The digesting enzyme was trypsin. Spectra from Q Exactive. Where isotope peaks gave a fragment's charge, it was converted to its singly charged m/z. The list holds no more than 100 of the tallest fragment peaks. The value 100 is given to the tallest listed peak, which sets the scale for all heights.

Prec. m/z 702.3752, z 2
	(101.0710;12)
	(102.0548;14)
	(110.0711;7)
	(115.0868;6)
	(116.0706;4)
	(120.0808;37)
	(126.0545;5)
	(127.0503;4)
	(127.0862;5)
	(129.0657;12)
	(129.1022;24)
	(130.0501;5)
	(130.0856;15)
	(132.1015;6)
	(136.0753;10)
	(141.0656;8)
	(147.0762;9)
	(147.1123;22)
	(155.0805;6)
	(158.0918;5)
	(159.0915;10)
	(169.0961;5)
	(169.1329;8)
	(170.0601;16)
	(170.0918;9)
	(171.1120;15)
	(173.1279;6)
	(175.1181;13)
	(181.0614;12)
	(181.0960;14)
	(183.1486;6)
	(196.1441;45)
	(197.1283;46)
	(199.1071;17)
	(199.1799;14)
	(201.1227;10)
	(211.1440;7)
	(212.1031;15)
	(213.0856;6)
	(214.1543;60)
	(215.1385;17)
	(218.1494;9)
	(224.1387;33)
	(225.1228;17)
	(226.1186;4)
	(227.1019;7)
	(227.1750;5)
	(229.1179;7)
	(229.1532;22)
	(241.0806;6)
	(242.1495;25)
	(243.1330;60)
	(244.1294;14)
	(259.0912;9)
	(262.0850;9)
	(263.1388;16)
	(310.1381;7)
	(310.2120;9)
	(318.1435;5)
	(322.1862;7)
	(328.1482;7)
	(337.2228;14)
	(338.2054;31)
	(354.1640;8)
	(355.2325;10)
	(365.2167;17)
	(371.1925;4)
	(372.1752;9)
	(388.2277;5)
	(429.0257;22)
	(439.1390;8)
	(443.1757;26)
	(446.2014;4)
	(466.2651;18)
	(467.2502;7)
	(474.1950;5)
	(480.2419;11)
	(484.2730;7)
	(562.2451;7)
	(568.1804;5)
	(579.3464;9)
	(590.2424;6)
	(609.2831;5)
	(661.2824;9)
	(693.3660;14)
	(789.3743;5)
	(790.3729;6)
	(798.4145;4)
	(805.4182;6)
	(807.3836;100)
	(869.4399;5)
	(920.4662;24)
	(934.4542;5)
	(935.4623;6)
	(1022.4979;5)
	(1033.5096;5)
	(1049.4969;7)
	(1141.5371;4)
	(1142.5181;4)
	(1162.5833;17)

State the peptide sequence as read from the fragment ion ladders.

The neutral mass calculated from the precursor m/z 702.3752 and charge 2+ is 1402.736 Da.

Stepping through the y ions from the C-terminus, beginning from water plus a proton (19.018):
y1 147.1123: +128.0945 = K
y2 218.1494: +71.0371 = A
y3 365.2167: +147.0673 = F
y4 480.2419: +115.0252 = D
y5 609.2831: +129.0412 = E
y7 807.3836: +198.1005 = a gap that fits P + T (order open)
y8 920.4662: +113.0826 = L/I
y9 1049.4969: +129.0307 = E
y10 1162.5833: +113.0864 = L/I
Taking the last y ion from MH+ leaves 241.16 = a gap that fits K + L/I, or L/I + Q (order open)

Beginning at a proton (1.007), read the b ions from the N-terminus:
b2 242.1495: +241.1422 = a gap that fits L/I + Q (order open)
b3 355.2325: +113.0830 = L/I
b4 484.2730: +129.0405 = E

These singly charged ions give only part of the sequence: <241.1422>LEL<198.1005>EDFAK. Read L as L or I.

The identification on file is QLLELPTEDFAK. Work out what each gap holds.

241.1422 = QL (calculated 241.143)
198.1005 = PT (calculated 198.100)
Total: 1402.734 Da calculated, 1402.736 Da from the precursor.

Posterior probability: 0.99
Explained peaks: 147.1123 y(1) +K | 218.1494 y(2) +A | 365.2167 y(3) +F | 480.2419 y(4) +D | 609.2831 y(5) +E | 807.3836 y(7) +PT | 920.4662 y(8) +L | 1049.4969 y(9) +E | 1162.5833 y(10) +L | 242.1495 b(2) +QL | 355.2325 b(3) +L | 484.2730 b(4) +E | 129.1022 y(1)-H2O | 130.0856 y(1)-NH3 | 201.1227 y(2)-NH3 | 789.3743 y(7)-H2O | 224.1387 b(2)-H2O | 225.1228 b(2)-NH3 | 337.2228 b(3)-H2O | 338.2054 b(3)-NH3 | 466.2651 b(4)-H2O | 467.2502 b(4)-NH3 | 579.3464 b(5)-H2O | 1022.4979 b(9)-NH3 | 101.0710 a(1) | 214.1543 a(2) | 693.3660 p-H2O++ | 171.1120 int PT-CO | 181.0960 int PT-H2O | 183.1486 int LP-CO | 199.1071 int PT | 199.1799 int LL-CO | 211.1440 int LP | 215.1385 int LE-CO | 227.1750 int LL | 243.1330 int LE | 310.1381 int PTE-H2O | 328.1482 int PTE | 443.1757 int PTED | 590.2424 int PTEDF | 661.2824 int PTEDFA | 102.0548 E immonium | 120.0808 F immonium